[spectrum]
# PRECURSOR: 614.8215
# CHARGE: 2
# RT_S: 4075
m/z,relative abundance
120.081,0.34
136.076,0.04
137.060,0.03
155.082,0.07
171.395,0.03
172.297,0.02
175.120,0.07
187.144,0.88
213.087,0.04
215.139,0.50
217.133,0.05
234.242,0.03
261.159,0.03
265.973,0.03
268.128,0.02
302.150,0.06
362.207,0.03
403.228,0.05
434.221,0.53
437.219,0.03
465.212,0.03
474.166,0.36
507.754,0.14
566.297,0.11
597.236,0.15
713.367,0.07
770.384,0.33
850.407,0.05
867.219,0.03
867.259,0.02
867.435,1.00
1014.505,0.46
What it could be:
* TIFPGFYVER, high, 99%
Modified residues: none
Formula: C60H85N13O15
Monoisotopic mass: 1227.6288 Da
Backbone bonds with an ion: 7 of 9
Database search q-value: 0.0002
Precursor neutral mass: 1227.628 Da
Stretches of unproven order: T1-I2, V8-E9
Matched peaks: y7 at 867.435, a2 at 187.144, y7(2+) at 434.221, b2 at 215.139, y8 at 1014.505, Imm-F at 120.081, y6 at 770.384, y8(2+) at 507.754, y4 at 566.297, y5 at 713.367, y1 at 175.120, internal PG at 155.082, internal FPG at 302.150, y7-NH3 at 850.407, y3 at 403.228, Imm-Y at 136.076, internal PGFY at 465.212, b3 at 362.207, internal IF at 261.159

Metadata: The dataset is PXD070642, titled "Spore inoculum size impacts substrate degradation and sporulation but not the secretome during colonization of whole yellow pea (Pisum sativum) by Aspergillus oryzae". The study covers Lathyrus oleraceus and Aspergillus oryzae RIB40. The sample: material: aqueous extract of colonized pea; time: 7 days; medium: whole yellow pea (solid-state fermentation). The digesting enzyme was trypsin. Data acquired on Orbitrap Exploris 480.